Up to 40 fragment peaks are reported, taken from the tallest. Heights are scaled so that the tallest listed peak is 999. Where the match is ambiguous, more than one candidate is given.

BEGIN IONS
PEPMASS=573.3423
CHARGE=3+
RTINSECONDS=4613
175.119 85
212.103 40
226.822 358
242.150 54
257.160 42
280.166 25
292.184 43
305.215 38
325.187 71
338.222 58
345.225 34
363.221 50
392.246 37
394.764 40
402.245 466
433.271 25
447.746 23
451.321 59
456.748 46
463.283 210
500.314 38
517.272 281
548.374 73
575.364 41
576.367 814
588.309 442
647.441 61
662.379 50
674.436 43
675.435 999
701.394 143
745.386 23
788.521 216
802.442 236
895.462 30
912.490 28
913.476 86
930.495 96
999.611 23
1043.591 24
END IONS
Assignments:
175.119 → y(1)
345.225 → y(3)
402.245 → y(4)
517.272 → y(5)
588.309 → y(6)
701.394 → y(7)
802.442 → y(8)
930.495 → y(9)
1043.591 → y(10)
392.246 → b(1)
463.283 → b(2)
576.367 → b(3)
675.435 → b(4)
788.521 → b(5)
257.160 → y(2)-NH3
912.490 → y(9)-H2O
913.476 → y(9)-NH3
456.748 → y(9)-H2O²⁺
999.611 → b(7)-H2O
548.374 → a(3)
647.441 → a(4)
242.150 → IQ internal
305.215 → intact tag
Ranking:
1. [TMTpro]-SALVIQTLAN[Deamidated]GAVR, very high, 99%
Modifications: a TMTpro tag on the N-terminus and deamidation on N10
Formula: C69[13C]7H133N19[15N]2O23
Theoretical neutral mass: 1717.0059 Da
Backbone bonds with an ion: 12 of 13
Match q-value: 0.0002
Observed mass: 1717.005 Da
Order taken from the database: A12-V13

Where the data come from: Peptides were generated by digestion with trypsin. Instrument for these spectra: Orbitrap Fusion Lumos.